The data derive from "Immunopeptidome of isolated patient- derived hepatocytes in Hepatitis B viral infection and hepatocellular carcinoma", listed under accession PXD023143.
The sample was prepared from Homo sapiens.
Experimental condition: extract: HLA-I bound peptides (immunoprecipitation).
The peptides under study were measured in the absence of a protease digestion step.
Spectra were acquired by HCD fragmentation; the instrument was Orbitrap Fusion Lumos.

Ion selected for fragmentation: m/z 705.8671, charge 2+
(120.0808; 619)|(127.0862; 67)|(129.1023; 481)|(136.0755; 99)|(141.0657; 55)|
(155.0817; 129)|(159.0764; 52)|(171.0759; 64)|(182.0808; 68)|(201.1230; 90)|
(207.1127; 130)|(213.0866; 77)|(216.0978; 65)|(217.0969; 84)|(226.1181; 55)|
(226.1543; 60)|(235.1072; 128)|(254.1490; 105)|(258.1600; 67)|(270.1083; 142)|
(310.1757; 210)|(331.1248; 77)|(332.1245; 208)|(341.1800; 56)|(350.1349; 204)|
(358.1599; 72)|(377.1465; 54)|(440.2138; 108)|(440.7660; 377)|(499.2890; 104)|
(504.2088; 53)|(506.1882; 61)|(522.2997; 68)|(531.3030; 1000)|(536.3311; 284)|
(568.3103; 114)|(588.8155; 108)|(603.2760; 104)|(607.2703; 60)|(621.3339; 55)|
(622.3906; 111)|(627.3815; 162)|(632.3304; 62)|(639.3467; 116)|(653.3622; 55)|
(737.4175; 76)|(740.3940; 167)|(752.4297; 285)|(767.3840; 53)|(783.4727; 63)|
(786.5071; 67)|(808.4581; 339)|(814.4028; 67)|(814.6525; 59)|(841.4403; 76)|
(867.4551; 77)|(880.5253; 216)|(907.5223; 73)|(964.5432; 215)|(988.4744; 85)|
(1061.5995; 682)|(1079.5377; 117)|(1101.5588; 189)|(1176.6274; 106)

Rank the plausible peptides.
FSDPGVADKALKY
Est. probability: 99%

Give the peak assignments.
120.0808 -> immonium F; 127.0862 -> int. PG-CO; 136.0755 -> immonium Y; 155.0817 -> int. PG; 182.0808 -> y1; 207.1127 -> a2; 213.0866 -> int. DP; 217.0969 -> b2-H2O; 235.1072 -> b2; 254.1490 -> int. PGV; 270.1083 -> int. DPG; 310.1757 -> y2; 332.1245 -> b3-H2O; 350.1349 -> b3; 440.2138 -> int. PGVAD; 504.2088 -> b5; 522.2997 -> y10-H2O++; 531.3030 -> y10++; 568.3103 -> int. PGVADK; 588.8155 -> y11++; 603.2760 -> b6; 622.3906 -> y5; 632.3304 -> y12++; 737.4175 -> y6; 808.4581 -> y7; 907.5223 -> y8; 964.5432 -> y9; 988.4744 -> b10; 1061.5995 -> y10; 1101.5588 -> b11; 1176.6274 -> y11

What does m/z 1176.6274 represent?
m/z: 1176.6274 | Ion: y11 | Description: the last 11 residues (DPGVADKALKY), charge 1+

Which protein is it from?
Trehalase (TREH, O43280), residues 426 to 438.

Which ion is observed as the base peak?
The peak at m/z 531.3030 is assigned to y10++, which represents the last 10 residues (PGVADKALKY), charge 2+.